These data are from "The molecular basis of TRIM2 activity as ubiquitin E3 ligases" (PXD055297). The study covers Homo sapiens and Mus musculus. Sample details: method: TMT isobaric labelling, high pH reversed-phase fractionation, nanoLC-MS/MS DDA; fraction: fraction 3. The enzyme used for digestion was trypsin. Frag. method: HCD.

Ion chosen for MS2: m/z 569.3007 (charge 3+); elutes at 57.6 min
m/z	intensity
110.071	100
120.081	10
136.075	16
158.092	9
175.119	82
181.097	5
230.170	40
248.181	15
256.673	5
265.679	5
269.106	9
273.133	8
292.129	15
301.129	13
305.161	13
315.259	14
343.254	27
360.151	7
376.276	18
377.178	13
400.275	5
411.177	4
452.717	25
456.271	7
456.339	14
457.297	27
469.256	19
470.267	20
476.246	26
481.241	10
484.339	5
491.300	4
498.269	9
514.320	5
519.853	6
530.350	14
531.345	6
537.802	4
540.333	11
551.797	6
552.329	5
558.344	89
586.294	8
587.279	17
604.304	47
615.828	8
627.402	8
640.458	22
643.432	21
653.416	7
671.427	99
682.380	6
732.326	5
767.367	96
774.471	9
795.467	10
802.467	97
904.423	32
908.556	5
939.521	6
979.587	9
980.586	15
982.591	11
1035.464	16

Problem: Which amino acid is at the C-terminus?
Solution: R = arginine.

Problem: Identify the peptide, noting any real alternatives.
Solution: (tmt)-LNTLMHYQVSDR
Estimated probability: 0.99

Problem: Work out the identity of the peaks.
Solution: 175.119 -> y(1) | 377.178 -> y(3) | 476.246 -> y(4) | 604.304 -> y(5) | 767.367 -> y(6) | 904.423 -> y(7) | 452.717 -> y(7) 2+ | 1035.464 -> y(8) | 343.254 -> b(1) | 457.297 -> b(2) | 558.344 -> b(3) | 671.427 -> b(4) | 802.467 -> b(5) | 939.521 -> b(6) | 470.267 -> b(6) 2+ | 551.797 -> b(7) 2+ | 615.828 -> b(8) 2+ | 158.092 -> y(1)-NH3 | 360.151 -> y(3)-NH3 | 586.294 -> y(5)-H2O | 587.279 -> y(5)-NH3 | 540.333 -> b(3)-H2O | 653.416 -> b(4)-H2O | 315.259 -> a(1) | 530.350 -> a(3) | 643.432 -> a(4) | 774.471 -> a(5) | 269.106 -> internal MH | 273.133 -> internal HY-CO | 292.129 -> internal YQ | 301.129 -> internal HY | 110.071 -> immonium H | 136.075 -> immonium Y | 230.170 -> whole tag

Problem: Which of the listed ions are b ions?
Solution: b1, b2, b3, b4, b5, b6, b7 and b8.

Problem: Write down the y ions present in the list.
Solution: y1, y3, y4, y5, y6, y7 and y8.

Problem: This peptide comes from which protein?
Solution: Plexin-A2 (PLXNA2, O75051, Homo sapiens), residues 1581 to 1592 (other genes whose proteins hold it: 1).